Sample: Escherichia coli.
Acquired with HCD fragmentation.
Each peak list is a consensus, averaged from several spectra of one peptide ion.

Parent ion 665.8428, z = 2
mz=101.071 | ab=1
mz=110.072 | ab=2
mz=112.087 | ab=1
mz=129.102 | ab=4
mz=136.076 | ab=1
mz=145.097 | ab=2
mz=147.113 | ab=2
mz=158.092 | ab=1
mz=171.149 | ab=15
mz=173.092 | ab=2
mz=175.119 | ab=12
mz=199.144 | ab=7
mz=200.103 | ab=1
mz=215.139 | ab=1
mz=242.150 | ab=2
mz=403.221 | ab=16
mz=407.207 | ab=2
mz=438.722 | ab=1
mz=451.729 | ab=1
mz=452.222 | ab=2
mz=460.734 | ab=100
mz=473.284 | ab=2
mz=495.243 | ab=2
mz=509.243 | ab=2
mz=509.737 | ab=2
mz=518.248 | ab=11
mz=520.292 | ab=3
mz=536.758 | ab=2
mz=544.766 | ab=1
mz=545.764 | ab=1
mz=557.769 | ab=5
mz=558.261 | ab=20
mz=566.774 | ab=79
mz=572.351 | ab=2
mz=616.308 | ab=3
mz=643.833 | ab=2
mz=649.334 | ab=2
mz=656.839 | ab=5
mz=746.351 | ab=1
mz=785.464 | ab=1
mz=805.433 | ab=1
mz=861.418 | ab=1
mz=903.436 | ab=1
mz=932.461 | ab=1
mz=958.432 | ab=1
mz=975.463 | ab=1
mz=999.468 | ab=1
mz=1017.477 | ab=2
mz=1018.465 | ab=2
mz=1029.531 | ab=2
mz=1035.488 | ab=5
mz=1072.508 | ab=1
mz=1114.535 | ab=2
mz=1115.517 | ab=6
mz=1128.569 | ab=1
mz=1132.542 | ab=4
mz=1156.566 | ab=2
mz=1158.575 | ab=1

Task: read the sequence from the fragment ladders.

Precursor m/z = 665.8428, charge = 2+, neutral mass = 1329.671 Da.

From the C-terminus, the y series, with water plus one proton (19.018) as its origin:
y1 175.119: +156.101 = R
y3 407.207: +232.088 = a gap that may be M + T (this step gives no order)
y4 520.292: +113.085 = L/I
y5 649.334: +129.042 = E
y6 805.433: +156.099 = R
y8 1035.488: +230.055 = tentatively D + D
y9 1132.542: +97.054 = P
From the final y ion to the full peptide (MH+): 198.14 = tentatively V + V

The b-ion series, read from the N-terminus, with a start of 1.007 (one proton):
b2 199.144: +198.137 = tentatively V + V
b(n) 1156.566: +957.422 = an unresolved gap
Delta mass, final b ion to full peptide (MH+ minus water): 156.10 = R

Partial sequence: [gap 198.137]P[gap 230.055]REL[gap 232.088]R. I and L are not distinguished.

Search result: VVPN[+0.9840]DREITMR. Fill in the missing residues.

198.137 Da is VV, whose residues add up to 198.137.
230.055 Da is N[+0.9840]D, whose residues add up to 230.054.
232.088 Da is TM, whose residues add up to 232.088.
Its calculated mass is 1329.671 Da, and the precursor gives 1329.671.

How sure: 99%
Annotated peaks: 175.119 = y1 | 407.207 = y3 | 520.292 = y4 | 649.334 = y5 | 805.433 = y6 | 403.221 = y6 2+ | 460.734 = y7 2+ | 1035.488 = y8 | 518.248 = y8 2+ | 1132.542 = y9 | 566.774 = y9 2+ | 616.308 = y10 2+ | 199.144 = b2 | 1156.566 = b10 | 158.092 = y1-NH3 | 903.436 = y7-NH3 | 451.729 = y7-H2O 2+ | 452.222 = y7-NH3 2+ | 1017.477 = y8-H2O | 1018.465 = y8-NH3 | 509.737 = y8-NH3 2+ | 1114.535 = y9-H2O | 1115.517 = y9-NH3 | 557.769 = y9-H2O 2+ | 558.261 = y9-NH3 2+ | 171.149 = a2 | 1128.569 = a10 | 656.839 = precursor-H2O 2+ | 215.139 = int. IT | 112.087 = Imm-R-NH3